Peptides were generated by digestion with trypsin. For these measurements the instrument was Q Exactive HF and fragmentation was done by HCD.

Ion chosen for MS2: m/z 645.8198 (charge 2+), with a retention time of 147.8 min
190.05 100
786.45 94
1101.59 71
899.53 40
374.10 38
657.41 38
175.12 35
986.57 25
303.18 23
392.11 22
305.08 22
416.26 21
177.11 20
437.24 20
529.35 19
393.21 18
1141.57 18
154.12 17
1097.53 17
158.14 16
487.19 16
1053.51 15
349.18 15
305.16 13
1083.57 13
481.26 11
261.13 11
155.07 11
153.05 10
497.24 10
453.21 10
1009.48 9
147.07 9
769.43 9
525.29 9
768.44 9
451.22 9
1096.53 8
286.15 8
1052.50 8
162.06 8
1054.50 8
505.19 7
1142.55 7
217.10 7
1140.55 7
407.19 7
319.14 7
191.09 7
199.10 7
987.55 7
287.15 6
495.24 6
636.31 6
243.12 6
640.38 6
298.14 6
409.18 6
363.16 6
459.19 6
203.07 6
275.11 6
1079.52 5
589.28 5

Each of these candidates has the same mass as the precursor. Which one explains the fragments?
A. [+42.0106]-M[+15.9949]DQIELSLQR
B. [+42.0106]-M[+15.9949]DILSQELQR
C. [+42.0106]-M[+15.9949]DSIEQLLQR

(C)
Matches (b and y ions) = 7 for A, 8 for B and 13 for C.

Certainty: 99%
Peak annotations: 175.12 [y1 +R], 303.18 [y2 +Q], 416.26 [y3 +L], 529.35 [y4 +L], 657.41 [y5 +Q], 786.45 [y6 +E], 899.53 [y7 +I], 986.57 [y8 +S], 1101.59 [y9 +D], 190.05 [b1 +[+42.0106]-M[+15.9949]], 305.08 [b2 +D], 392.11 [b3 +S], 505.19 [b4 +I], 286.15 [y2-NH3], 640.38 [y5-NH3], 768.44 [y6-H2O], 1083.57 [y9-H2O], 374.10 [b3-H2O], 487.19 [b4-H2O], 162.06 [a1], 203.07 [int DS]